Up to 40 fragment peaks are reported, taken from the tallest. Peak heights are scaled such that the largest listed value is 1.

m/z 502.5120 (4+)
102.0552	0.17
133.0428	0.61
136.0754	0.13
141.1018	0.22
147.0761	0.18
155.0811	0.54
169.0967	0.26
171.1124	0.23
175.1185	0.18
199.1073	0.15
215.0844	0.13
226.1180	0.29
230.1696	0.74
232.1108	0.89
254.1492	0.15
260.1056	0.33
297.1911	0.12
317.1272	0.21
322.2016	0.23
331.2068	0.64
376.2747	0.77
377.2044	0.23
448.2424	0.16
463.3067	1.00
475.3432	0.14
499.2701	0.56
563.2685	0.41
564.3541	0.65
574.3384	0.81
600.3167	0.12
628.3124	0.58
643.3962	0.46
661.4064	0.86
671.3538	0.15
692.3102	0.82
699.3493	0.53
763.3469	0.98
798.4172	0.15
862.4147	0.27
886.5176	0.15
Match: [+229.1629]-M[+15.9949]ADEAVC[+57.0215]VGPAPTSK[+229.1629]
Posterior probability: 0.99
Lower-ranked matches: -
Formula: C79[13C]8H145N19[15N]2O28S2; Mass error: -1.5 ppm; Matched intensity: 88%; Backbone bonds with an ion: 11 of 14; Species: Mus musculus; Neutral mass: 2006.019 Da; Stretches of unproven order: C7-V8, G9-A11
Ion assignments: 102.06 [imm(E)], 133.04 [imm(C(cam))], 141.10 [int(PA-CO)], 155.08 [int(GP)], 169.10 [int(PA)], 171.11 [int(AV)], 199.11 [int(PT)], 226.12 [int(GPA)], 230.17 [tag ion], 232.11 [int(VC[+57.0215]-CO)], 254.15 [int(VGP)], 260.11 [int(VC[+57.0215])], 317.13 [int(C[+57.0215]VG)], 322.20 [y4-H2O++], 331.21 [y4++], 376.27 [y1], 377.20 [b1], 448.24 [b2], 463.31 [y2], 499.27 [b3-CH4SO], 563.27 [b3], 564.35 [y3], 628.31 [b4-CH4SO], 643.40 [y4-H2O], 661.41 [y4], 692.31 [b4], 699.35 [b5-CH4SO], 763.35 [b5], 798.42 [b6-CH4SO], 862.41 [b6], 886.52 [y7]

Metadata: The sample comes from Mus musculus. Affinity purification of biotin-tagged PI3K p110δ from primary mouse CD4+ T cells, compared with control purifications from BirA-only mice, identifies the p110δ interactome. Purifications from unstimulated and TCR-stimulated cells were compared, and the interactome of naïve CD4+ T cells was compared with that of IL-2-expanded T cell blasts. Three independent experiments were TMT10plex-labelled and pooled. The sample: material: CD4+ T cell blasts; extract: streptavidin affinity purification; mixed: p110δ-AviTag vs control pull-down, unstimulated vs TCR-stimulated. The proteins had been digested by trypsin. The measurements used Q Exactive Plus as the mass spectrometer and HCD for fragmentation.